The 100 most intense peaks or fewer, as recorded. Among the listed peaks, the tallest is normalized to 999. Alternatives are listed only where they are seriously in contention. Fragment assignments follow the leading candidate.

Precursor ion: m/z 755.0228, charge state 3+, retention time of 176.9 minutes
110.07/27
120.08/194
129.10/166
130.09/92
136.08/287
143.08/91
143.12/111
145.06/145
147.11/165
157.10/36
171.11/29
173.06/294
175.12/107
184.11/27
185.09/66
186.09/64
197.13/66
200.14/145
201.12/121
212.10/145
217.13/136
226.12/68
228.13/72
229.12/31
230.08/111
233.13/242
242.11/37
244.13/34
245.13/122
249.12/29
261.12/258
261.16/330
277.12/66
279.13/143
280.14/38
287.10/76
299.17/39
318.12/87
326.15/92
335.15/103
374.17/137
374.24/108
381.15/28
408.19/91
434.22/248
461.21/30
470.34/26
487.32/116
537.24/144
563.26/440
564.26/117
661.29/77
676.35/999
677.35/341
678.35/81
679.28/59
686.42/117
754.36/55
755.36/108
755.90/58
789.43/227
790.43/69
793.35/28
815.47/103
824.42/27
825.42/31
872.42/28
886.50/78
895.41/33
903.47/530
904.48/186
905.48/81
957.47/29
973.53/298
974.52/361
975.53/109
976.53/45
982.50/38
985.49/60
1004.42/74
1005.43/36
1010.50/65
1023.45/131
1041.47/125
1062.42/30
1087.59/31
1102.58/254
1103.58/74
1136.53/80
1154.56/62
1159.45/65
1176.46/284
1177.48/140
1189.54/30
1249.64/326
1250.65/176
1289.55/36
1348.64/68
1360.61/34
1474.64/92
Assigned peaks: 175.12 y1 +R; 335.15 y2 +C(+57.02); 434.22 y3 +V; 563.26 y4 +E; 676.35 y5 +L; 789.43 y6 +I; 903.47 y7 +N; 974.52 y8 +A; 1087.59 y9 +L; 173.06 b1 +(+43.01)-E; 230.08 b2 +G; 287.10 b3 +G; 1062.42 b10; 1176.46 b11 +N; 1289.55 b12 +L; 1474.64 b14 +AN; 318.12 y2-NH3; 1159.45 b11-NH3; 145.06 a1; 212.10 int GGP; 299.17 int NLA; 326.15 int GGPN; 381.15 int EHN; 679.28 int PEHNSN; 110.07 imm. H; 564.26 y4+i; 677.35 y5+i; 678.35 y5+2i; 790.43 y6+i; 904.48 y7+i; 905.48 y7+2i; 975.53 y8+i; 976.53 y8+2i
Best match: (+43.01)-EGGPNPEHNSNLANILEVC(+57.02)R, probability 0.99
PTMs: carbamylation on the N-terminus and carbamidomethylation on C19
Theoretical neutral mass: 2262.0447 Da
Explained intensity: 46%

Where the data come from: The biological material was derived from Homo sapiens. Recorded for this sample: strain: HEK293T; material: cells; method: Q Exactive, data-dependent MS/MS. The protein sample was treated with trypsin for digestion. Spectra were acquired by HCD fragmentation.